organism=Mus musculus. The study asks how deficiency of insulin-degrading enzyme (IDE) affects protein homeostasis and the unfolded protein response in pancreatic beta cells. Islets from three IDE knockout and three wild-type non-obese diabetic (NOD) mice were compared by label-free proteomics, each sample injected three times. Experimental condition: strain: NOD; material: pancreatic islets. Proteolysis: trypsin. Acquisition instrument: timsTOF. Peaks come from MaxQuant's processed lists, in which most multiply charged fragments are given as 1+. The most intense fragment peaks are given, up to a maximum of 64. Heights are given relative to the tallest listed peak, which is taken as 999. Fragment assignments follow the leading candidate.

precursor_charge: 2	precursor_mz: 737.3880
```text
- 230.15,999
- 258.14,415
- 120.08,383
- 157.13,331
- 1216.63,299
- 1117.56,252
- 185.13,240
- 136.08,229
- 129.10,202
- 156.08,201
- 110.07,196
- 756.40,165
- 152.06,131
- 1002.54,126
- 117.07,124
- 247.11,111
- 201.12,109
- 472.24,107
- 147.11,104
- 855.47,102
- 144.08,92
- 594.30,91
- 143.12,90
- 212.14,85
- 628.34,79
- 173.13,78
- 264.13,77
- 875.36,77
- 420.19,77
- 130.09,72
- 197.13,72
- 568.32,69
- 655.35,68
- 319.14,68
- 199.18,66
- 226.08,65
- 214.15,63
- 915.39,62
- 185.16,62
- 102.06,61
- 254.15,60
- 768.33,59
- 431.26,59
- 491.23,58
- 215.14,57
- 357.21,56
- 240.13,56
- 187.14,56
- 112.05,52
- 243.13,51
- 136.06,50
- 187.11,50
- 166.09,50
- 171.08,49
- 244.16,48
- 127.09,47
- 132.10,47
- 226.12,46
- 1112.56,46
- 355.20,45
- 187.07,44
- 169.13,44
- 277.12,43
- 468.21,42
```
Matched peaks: 110.07 H immonium; 117.07 a1+; 120.08 F immonium; 129.10 y1-H2O+; 130.09 y1-NH3+; 147.11 y1+; 173.13 int(VT-CO); 201.12 int(VT); 230.15 a2+; 240.13 b2-H2O+; 258.14 b2+; 357.21 b3+; 431.26 y4+; 472.24 b4+; 568.32 y5+; 655.35 y6+; 756.40 y7+; 855.47 y8+; 1002.54 y9+; 1117.56 y10+; 1216.63 y11+
Proposed peptide: (cam)-SIVDFVTSHGNIK
Match confidence: 0.50
Neutral mass: 1472.761 Da